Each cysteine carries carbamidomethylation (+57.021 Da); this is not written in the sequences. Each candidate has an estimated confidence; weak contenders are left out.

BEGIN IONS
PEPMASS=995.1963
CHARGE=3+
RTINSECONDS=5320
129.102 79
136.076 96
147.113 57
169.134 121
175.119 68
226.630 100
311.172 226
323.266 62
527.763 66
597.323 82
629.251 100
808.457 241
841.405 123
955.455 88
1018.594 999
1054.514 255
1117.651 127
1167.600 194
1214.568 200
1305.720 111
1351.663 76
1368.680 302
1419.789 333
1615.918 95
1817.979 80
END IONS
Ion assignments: 147.113 is y1 +K, 808.457 is y7, 1018.594 is y9 +PI, 1117.651 is y10 +V, 1419.789 is y13 +NST, 1615.918 is y15 +PV, 629.251 is b5, 841.405 is b7 +LV, 955.455 is b8 +N, 1054.514 is b9 +V, 527.763 is b9++, 1167.600 is b10 +I, 1368.680 is b12 +SN, 129.102 is y1-H2O, 1351.663 is b12-NH3, 311.172 is int. NPV, 597.323 is int. PIASEV, 136.076 is imm(Y)
Proposed peptides:
* YCPHALVNVISNPVNSTVPIASEVFKK: 0.90
Modifications: only the fixed ones
Monoisotopic mass: 2982.5637 Da
Cleavages seen: 11 of 26
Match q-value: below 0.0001
Precursor neutral mass: 2982.567 Da

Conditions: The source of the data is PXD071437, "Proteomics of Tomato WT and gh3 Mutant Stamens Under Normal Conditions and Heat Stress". The origin of the sample is Solanum lycopersicum. Sample details: strain: Micro-Tom; material: stamens from 10 mm floral buds. Peptides were generated by digestion with trypsin. Instrument | Q Exactive.